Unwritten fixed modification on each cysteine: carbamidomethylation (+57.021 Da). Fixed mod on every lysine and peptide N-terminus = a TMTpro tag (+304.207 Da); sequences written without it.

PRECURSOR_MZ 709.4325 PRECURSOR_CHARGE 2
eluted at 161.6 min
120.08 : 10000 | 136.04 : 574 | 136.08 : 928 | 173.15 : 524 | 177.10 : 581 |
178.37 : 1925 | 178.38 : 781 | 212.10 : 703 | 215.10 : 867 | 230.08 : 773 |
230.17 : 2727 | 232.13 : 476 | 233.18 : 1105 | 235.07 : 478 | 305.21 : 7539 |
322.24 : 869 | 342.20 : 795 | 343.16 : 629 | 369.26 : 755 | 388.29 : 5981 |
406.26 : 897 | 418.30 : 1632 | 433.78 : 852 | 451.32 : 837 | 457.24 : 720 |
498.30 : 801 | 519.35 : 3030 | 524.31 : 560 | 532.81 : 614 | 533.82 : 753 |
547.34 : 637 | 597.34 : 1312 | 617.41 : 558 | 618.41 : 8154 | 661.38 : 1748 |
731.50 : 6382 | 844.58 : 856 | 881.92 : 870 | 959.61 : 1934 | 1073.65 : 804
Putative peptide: TLVLLDNLNV (prob. 0.99)
Modifications: only the fixed ones
Mass error: -0.6 ppm
Intensity explained: 44%
Cleavages seen: 8 of 9
Species: Mus musculus
Specificity: one end was not made by the enzyme
Order not shown by the fragments: N9-V10
Peak assignments: y2 = 232.13, b1 = 406.26, b2 = 519.35, b3 = 618.41, b4 = 731.50, b5 = 844.58, b6 = 959.61, b7 = 1073.65, y2-NH3 = 215.10, int. LLD = 342.20, int. LDN = 343.16, cleaved tag = 305.21

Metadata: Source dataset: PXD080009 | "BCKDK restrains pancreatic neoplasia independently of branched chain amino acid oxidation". Source organism: Mus musculus. Experimental condition: material: pancreas tissue; extract: phosphopeptide enrichment (Fe-NTA). Enzymatic digestion was performed using trypsin. Instrument and fragmentation method: Orbitrap Fusion Lumos, HCD.